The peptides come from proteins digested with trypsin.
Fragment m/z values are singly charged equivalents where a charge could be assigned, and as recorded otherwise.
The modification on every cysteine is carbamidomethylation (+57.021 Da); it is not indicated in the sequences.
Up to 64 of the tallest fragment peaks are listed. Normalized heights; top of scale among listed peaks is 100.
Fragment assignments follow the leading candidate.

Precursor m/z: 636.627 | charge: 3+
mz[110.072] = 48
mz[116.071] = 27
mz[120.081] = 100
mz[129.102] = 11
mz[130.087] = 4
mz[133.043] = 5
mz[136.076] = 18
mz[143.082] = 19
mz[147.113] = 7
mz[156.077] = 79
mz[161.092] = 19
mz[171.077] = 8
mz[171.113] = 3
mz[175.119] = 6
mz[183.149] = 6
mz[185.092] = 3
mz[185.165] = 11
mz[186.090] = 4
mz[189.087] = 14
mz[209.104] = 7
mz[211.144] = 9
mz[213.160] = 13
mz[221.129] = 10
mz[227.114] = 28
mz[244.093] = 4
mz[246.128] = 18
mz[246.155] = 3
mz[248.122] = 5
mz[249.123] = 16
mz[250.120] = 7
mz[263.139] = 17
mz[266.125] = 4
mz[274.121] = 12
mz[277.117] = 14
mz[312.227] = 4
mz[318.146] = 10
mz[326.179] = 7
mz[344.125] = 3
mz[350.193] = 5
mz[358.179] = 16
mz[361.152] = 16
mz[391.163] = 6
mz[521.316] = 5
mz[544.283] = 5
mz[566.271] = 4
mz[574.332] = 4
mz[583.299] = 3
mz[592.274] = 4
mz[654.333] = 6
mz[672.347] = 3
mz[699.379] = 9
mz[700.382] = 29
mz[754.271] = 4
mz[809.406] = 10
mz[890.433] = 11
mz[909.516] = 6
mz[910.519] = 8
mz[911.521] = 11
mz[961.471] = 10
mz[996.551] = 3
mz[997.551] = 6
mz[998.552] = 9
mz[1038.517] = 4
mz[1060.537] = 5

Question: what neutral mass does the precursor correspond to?
1906.859 Da, found by subtracting 1.00728 from the m/z and multiplying the difference by 3.

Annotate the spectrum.
y1 156.08, y2 227.11, y3 326.18, y5 544.28, y6 672.35, y7 809.41, y9 1038.52, b2 189.09, y2-H2O 209.10, b2-H2O 171.08, b3-H2O 318.15, a2 161.09, int VA 171.11, int TF-CO 221.13, int EN 244.09, int TF 249.12, int QH 266.13, int FE 277.12, int FEN 391.16, immonium H 110.07, immonium F 120.08, immonium Y 136.08

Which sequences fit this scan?
1. STFENYQTQHQAFVAH, 0.99

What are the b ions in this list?
b2.

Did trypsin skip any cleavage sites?
None were missed.

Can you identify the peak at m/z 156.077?
mz=156.077; ion=y1; description=the last residue (H), charge 1+

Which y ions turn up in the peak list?
y1, y2, y3, y5, y6, y7 and y9.